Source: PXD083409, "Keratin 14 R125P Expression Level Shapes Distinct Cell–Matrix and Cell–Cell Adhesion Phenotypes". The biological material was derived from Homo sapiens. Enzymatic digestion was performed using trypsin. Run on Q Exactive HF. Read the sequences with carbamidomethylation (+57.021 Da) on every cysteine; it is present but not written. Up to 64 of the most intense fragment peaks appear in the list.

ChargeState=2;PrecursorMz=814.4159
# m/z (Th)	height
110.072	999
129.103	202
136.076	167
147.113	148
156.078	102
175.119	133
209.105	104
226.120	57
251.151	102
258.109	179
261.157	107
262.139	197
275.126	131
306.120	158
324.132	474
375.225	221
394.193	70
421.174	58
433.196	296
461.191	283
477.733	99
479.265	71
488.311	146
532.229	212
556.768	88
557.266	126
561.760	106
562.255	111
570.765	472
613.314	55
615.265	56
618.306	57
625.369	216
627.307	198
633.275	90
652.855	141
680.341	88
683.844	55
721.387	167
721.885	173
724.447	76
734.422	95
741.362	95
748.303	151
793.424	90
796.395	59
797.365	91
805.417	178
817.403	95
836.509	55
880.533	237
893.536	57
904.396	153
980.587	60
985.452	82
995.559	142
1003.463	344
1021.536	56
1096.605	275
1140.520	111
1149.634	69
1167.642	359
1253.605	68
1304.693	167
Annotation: 147.11 -> y1+ +K; 262.14 -> y2+ +D; 375.23 -> y3+ +I; 488.31 -> y4+ +L; 625.37 -> y5+ +H; 880.53 -> y8+ +GVV; 995.56 -> y9+ +N[Deamidated]; 1096.61 -> y10+ +T; 1167.64 -> y11+ +A; 1304.69 -> y12+ +H; 652.86 -> y12++; 721.39 -> y13++ +H; 324.13 -> b3+ +ADH; 461.19 -> b4+ +H; 532.23 -> b5+ +A; 633.28 -> b6+ +T; 748.30 -> b7+ +N[Deamidated]; 904.40 -> b9+ +GV; 1003.46 -> b10+ +V; 1140.52 -> b11+ +H; 570.77 -> b11++; 1253.61 -> b12+ +L; 627.31 -> b12++; 683.84 -> b13++ +I; 741.36 -> b14++ +D; 129.10 -> y1-H2O+; 1149.63 -> y11-H2O+; 306.12 -> b3-H2O+; 615.27 -> b6-H2O+; 985.45 -> b10-H2O+; 561.76 -> b11-H2O++; 562.26 -> b11-NH3++; 618.31 -> b12-H2O++; 433.20 -> a4+; 805.42 -> parent-H2O++; 209.11 -> HA internal; 251.15 -> HL internal; 275.13 -> HH internal; 479.27 -> HLID internal; 110.07 -> Imm-H; 721.89 -> y13++ iso1
Putative peptide: ADHHATN[Deamidated]GVVHLIDK
Confidence in the match: high
Runners-up: n/a
Monoisotopic mass: 1626.8114 Da; Share of listed intensity explained: 80%; Backbone bonds with an ion: 12 of 14; Taxon: Homo sapiens; Neutral mass: 1626.817 Da